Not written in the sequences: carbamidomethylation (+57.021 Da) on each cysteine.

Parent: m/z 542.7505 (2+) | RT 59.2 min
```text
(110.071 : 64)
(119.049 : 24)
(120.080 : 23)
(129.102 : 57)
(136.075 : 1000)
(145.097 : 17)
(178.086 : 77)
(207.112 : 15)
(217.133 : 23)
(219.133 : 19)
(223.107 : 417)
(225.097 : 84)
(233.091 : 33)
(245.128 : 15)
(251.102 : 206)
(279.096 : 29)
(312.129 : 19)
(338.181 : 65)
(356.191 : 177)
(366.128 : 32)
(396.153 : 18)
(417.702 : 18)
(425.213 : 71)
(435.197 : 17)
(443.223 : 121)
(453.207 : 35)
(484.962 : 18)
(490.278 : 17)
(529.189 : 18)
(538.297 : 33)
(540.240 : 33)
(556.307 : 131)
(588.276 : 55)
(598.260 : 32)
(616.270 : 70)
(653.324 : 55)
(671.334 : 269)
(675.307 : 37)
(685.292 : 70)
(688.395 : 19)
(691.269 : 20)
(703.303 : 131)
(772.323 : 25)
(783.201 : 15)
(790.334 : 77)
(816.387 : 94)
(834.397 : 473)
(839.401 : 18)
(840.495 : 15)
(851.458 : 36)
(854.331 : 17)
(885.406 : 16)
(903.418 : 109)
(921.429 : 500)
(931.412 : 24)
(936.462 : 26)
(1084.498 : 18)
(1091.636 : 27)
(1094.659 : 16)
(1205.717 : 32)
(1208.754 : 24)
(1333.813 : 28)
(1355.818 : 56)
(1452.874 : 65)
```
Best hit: YSYDLSHSL, probability 0.99
Precursor error: -0.8 ppm
Intensity explained: 76%
Bonds covered: 7 of 8
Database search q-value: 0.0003
Neutral mass: 1083.486 Da
Stretches of unproven order: S8-L9
Assigned peaks: 136.075 [Imm-Y]; 921.429 [y8]; 834.397 [y7]; 223.107 [a2]; 671.334 [y6]; 251.102 [b2]; 356.191 [y3]; 556.307 [y5]; 443.223 [y4]; 903.418 [y8-18]; 816.387 [y7-18]; 225.097 [internal-SH]; 425.213 [y4-18]; 338.181 [y3-18]; 110.071 [Imm-H]; 653.324 [y6-18]; 453.207 [internal-DLSH]; 538.297 [y5-18]; 233.091 [b2-18]; 366.128 [internal-SYD]; 279.096 [internal-YD]; 312.129 [internal-SHS]; 219.133 [y2]; 417.702 [y7(2+)]; 529.189 [b4]; 396.153 [b3-18]; 1084.498 [p]

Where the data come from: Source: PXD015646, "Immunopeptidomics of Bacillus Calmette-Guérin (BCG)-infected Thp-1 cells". Sample conditions: organism: Homo sapiens infected with Mycobacterium bovis BCG; strain: THP-1; material: macrophage-like cells (PMA-differentiated); treatment: infection with BCG-GFP; extract: HLA class I-bound peptides (W6/32 immunoprecipitation); fraction: pooled odd HPLC fractions. Which protease was used? None; the peptides were measured undigested. Spectra were acquired on Orbitrap Fusion Lumos.